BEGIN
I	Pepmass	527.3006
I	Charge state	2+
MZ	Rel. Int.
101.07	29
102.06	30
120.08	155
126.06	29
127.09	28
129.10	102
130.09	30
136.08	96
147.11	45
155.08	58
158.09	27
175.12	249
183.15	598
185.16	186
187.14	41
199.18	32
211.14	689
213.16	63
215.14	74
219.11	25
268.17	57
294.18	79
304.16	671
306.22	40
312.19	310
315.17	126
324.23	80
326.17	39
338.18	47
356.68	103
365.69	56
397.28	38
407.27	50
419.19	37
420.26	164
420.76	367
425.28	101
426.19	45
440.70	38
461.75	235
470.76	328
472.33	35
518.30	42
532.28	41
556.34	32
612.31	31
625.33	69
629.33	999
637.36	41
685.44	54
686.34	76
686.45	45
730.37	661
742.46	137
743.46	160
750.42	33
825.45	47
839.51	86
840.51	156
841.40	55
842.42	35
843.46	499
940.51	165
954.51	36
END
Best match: LPLTPLDER 99%
Modifications: none
Chemical formula: C47H80N12O15
Calculated monoisotopic mass: 1052.5866 Da
Explained intensity: 71%
Bonds covered: 8 of 8
Source protein: 4-hydroxy-tetrahydrodipicolinate synthase (dapA, A0AAW9D623)
Organism: Burkholderia thailandensis
Neutral mass: 1052.587 Da
Peak identities:
m/z 175.12: y1
m/z 304.16: y2
m/z 419.19: y3
m/z 532.28: y4
m/z 629.33: y5
m/z 315.17: y5++
m/z 730.37: y6
m/z 365.69: y6++
m/z 843.46: y7
m/z 940.51: y8
m/z 470.76: y8++
m/z 211.14: b2
m/z 324.23: b3
m/z 425.28: b4
m/z 158.09: y1-NH3
m/z 356.68: y6-H2O++
m/z 825.45: y7-H2O
m/z 461.75: y8-H2O++
m/z 306.22: b3-H2O
m/z 407.27: b4-H2O
m/z 183.15: a2
m/z 397.28: a4
m/z 518.30: prec-H2O++
m/z 187.14: int. LT-CO
m/z 215.14: int. LT
m/z 294.18: int. PLT-H2O
m/z 312.19: int. PLT
m/z 326.17: int. PLD
m/z 637.36: int. PLTPLD
m/z 102.06: immonium E

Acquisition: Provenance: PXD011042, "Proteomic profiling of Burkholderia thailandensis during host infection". Species listed for the study: Homo sapiens and Burkholderia thailandensis. Conditions of this sample: extract: total lysate (input); fraction: gel band 10. Proteolysis was carried out with trypsin. The instrument in this experiment was Q Exactive.